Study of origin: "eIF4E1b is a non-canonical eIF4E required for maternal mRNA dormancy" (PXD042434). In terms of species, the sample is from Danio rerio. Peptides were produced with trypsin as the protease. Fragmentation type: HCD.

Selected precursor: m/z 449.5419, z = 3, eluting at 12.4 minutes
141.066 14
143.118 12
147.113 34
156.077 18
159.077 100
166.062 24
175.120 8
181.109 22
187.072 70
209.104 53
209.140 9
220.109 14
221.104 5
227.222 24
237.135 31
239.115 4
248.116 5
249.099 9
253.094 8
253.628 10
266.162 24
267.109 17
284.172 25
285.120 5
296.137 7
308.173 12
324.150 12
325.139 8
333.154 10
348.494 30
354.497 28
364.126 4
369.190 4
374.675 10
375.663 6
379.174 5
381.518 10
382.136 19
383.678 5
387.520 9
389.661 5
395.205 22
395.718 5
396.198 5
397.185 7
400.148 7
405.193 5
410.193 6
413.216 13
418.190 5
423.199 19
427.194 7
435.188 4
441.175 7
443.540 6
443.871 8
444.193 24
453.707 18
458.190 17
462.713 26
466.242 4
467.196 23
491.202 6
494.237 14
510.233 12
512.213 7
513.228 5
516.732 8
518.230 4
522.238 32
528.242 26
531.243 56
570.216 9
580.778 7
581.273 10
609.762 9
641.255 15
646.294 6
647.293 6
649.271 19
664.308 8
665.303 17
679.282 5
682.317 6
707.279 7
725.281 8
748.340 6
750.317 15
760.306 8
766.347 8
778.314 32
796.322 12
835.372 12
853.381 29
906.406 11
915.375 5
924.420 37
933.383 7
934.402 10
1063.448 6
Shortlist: {"DAVHASTHDEHK": 0.99}
Formula: C55H83N19O21
Calculated mass: 1345.6011 Da
Share of listed intensity explained: 68%
Cleavages seen: 10 of 11
From protein: PAT1 homolog 2 (patl2, E7FAC4)
Precursor neutral mass: 1345.604 Da
Termini: one end was not made by the enzyme
Labelled peaks:
147.113	y1
159.077	a2
181.109	int. HA-CO
187.072	b2
209.104	int. HA
209.140	int. VH-CO
221.104	int. TH-H2O
237.135	int. VH
239.115	int. TH
249.099	int. EH-H2O
253.094	int. HD
266.162	y2-H2O
267.109	int. EH
284.172	y2
296.137	int. HAS
308.173	int. AVH
324.150	y5-H2O^2+
333.154	y5^2+
354.497	y9^3+
364.126	int. HDE-H2O
374.675	y6-H2O^2+
382.136	int. HDE
383.678	y6^2+
387.520	y10^3+
395.205	y3-H2O
397.185	int. HAST
405.193	b4-H2O
410.193	b8^2+
413.216	y3
418.190	y7-H2O^2+
423.199	b4
427.194	y7^2+
441.175	int. STHD
443.540	parent-H2O^3+
443.871	parent-NH3^3+
453.707	y8-H2O^2+
462.713	y8^2+
466.242	a5
494.237	b5
510.233	y4-H2O
522.238	y9-H2O^2+
528.242	y4
531.243	y9^2+
580.778	y10^2+
581.273	b6
647.293	y5-H2O
664.308	b7-H2O
665.303	y5
682.317	b7
748.340	y6-H2O
766.347	y6
835.372	y7-H2O
853.381	y7
906.406	y8-H2O
924.420	y8
934.402	b9
1063.448	b10